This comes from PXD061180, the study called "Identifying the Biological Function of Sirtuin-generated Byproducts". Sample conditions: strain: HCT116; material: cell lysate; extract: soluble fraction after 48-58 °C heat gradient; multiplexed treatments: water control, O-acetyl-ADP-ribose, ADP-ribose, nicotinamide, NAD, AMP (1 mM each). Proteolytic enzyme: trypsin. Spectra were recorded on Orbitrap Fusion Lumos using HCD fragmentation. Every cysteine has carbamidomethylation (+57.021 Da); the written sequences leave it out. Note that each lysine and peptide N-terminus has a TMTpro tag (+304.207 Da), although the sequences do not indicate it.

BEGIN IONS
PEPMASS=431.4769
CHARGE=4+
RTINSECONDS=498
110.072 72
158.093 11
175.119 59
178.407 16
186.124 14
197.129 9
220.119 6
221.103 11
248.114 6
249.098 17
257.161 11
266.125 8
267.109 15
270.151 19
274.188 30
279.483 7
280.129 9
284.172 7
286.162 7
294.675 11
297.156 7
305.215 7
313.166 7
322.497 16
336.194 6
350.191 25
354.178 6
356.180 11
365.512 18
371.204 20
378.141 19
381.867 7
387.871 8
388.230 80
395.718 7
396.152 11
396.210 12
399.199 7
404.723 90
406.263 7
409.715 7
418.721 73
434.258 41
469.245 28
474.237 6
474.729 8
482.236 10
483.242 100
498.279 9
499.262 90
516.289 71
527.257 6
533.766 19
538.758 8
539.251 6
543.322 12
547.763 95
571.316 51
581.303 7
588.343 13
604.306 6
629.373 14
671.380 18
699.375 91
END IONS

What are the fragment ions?
y1 175.12, y2 274.19, y3 388.23, y4 516.29, y5 629.37, b1 434.26, b2 571.32, b2²⁺ 286.16, b3 699.38, b3²⁺ 350.19, b4²⁺ 418.72, b4³⁺ 279.48, b5²⁺ 483.24, b5³⁺ 322.50, b6²⁺ 547.76, b6³⁺ 365.51, b7²⁺ 604.31, y1-NH3 158.09, y2-NH3 257.16, y3-NH3 371.20, y4-H2O 498.28, y4-NH3 499.26, b4-H2O²⁺ 409.72, b5-H2O²⁺ 474.24, b5-NH3²⁺ 474.73, b6-H2O²⁺ 538.76, b6-NH3²⁺ 539.25, a1 406.26, a2 543.32, a3 671.38, internal-HE-H2O 249.10, internal-HQ 266.13, internal-HE 267.11, internal-HEE-H2O 378.14, internal-HEE 396.15, immonium H 110.07, cleaved tag 305.22

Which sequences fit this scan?
EHQHEEIQNVR
Est. probability: 99%

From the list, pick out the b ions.
b1, b2, b3, b4, b5, b6 and b7.

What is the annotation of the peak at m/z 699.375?
The m/z 699.375 peak is b3, meaning the first 3 residues (EHQ), charge 1+.

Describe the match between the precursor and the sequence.
The calculated m/z is 431.4765, so the error is +0.9 ppm.

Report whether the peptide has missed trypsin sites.
None were missed.